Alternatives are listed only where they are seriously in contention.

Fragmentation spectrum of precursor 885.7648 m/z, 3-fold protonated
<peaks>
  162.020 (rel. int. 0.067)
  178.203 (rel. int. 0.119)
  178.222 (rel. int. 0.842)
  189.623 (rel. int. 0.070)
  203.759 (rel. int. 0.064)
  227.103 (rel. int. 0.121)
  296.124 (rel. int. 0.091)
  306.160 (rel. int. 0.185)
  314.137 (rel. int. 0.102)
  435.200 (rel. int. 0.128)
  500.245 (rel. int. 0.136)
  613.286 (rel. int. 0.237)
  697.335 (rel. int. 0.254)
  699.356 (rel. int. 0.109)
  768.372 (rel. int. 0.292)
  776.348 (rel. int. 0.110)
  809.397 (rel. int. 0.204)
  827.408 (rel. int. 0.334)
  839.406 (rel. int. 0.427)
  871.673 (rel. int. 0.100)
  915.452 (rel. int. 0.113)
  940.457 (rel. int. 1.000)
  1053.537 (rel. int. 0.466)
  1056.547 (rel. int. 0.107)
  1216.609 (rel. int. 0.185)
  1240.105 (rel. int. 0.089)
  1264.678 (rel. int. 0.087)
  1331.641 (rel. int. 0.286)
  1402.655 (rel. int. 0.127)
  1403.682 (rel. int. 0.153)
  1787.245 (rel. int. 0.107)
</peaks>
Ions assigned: 227.10 internal PE | 296.12 internal PES-H2O | 306.16 y2 | 314.14 internal PES | 435.20 y3 | 500.25 b3 | 613.29 internal PESLAD | 697.34 y5 | 768.37 y6 | 809.40 b6-H2O | 827.41 b6 | 839.41 y7 | 940.46 y8 | 1053.54 y9 | 1216.61 y10 | 1331.64 y11 | 1402.66 y12
Possible identities: {"EK[GG]QPMVPESLADYITAAYVEMR": "99%"}
Monoisotopic mass: 2654.2720 Da; Precursor mass error: +0.2 ppm; Matched intensity: 68%; Cleavages seen: 12 of 21; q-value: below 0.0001; Protein match: DNA replication licensing factor MCM7 (MCM7, P33993); Position in protein: 568-589; Organism: Homo sapiens; Neutral mass: 2654.273 Da

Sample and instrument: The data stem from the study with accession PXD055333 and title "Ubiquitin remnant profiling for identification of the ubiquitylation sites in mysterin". Sample species: Homo sapiens. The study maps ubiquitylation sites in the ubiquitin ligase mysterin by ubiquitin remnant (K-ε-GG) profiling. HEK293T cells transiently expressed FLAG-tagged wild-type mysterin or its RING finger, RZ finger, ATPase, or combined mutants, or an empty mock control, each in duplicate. The protein sample was treated with trypsin for digestion. Fragment spectra were generated by HCD and measured on Orbitrap Fusion Lumos.